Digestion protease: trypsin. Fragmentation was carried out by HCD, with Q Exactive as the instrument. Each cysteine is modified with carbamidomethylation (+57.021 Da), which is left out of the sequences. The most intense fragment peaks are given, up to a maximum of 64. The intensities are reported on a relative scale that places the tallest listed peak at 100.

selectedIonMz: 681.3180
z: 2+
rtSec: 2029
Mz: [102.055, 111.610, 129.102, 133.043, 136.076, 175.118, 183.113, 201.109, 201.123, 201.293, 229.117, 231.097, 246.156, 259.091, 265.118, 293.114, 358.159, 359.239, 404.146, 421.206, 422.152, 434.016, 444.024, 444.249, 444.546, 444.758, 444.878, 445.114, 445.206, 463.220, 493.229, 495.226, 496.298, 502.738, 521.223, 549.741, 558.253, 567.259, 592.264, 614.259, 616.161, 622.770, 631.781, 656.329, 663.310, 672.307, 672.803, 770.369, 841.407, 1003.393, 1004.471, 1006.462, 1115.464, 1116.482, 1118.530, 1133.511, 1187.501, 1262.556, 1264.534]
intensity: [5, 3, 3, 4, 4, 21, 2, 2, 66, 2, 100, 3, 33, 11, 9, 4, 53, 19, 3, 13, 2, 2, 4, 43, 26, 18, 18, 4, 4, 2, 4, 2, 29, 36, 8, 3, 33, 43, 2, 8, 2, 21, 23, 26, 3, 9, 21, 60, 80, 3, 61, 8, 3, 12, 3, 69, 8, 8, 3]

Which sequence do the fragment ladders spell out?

Precursor at m/z 681.3180 and 2+, hence neutral mass 1360.621 Da.

From a start of water plus a proton (19.018), the y ions read from the C-terminal end:
y1 175.118: +156.100 = R
y2 246.156: +71.038 = A
y3 359.239: +113.083 = L/I
y4 496.298: +137.059 = H
y5 656.329: +160.031 = C(+57.02)
y6 770.369: +114.040 = N
y7 841.407: +71.038 = A
y8 1004.471: +163.064 = Y
y9 1133.511: +129.040 = E
y10 1262.556: +129.045 = E
Remaining mass between the last y ion and MH+: 99.07 = V

From the N-terminus, the b series, with one proton (1.007) as its origin:
b2 229.117: +228.110 = a gap (could be D + L/I, or E + V, or M + P, in either order)
b3 358.159: +129.042 = E
b4 521.223: +163.064 = Y
b5 592.264: +71.041 = A
b ion 1003.393: +411.129 = residues not identified by this step
b ion 1116.482: +113.089 = L/I
b ion 1187.501: +71.019 = A
Whole peptide (MH+, less water) minus the last b ion: 156.12 = R

The matching peptide is VEEYANCHLAR; 1360.619 Da is its calculated mass. These steps cannot tell L from I.

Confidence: confident
Peak assignments: 175.118 [y1 +R], 246.156 [y2 +A], 359.239 [y3 +L], 496.298 [y4 +H], 656.329 [y5 +C], 770.369 [y6 +N], 841.407 [y7 +A], 421.206 [y7 2+], 1004.471 [y8 +Y], 502.738 [y8 2+], 1133.511 [y9 +E], 567.259 [y9 2+], 1262.556 [y10 +E], 631.781 [y10 2+], 229.117 [b2 +VE], 358.159 [b3 +E], 521.223 [b4 +Y], 592.264 [b5 +A], 1003.393 [b8 +NCH], 1116.482 [b9 +L], 1187.501 [b10 +A], 558.253 [y9-H2O 2+], 622.770 [y10-H2O 2+], 549.741 [b9-H2O 2+], 201.123 [a2], 493.229 [a4], 672.307 [parent-H2O 2+], 672.803 [parent-NH3 2+], 231.097 [int EE-CO], 259.091 [int EE], 265.118 [int EY-CO], 293.114 [int EY], 404.146 [int EEY-H2O], 422.152 [int EEY], 102.055 [imm. E], 133.043 [imm. C(cam)], 136.076 [imm. Y]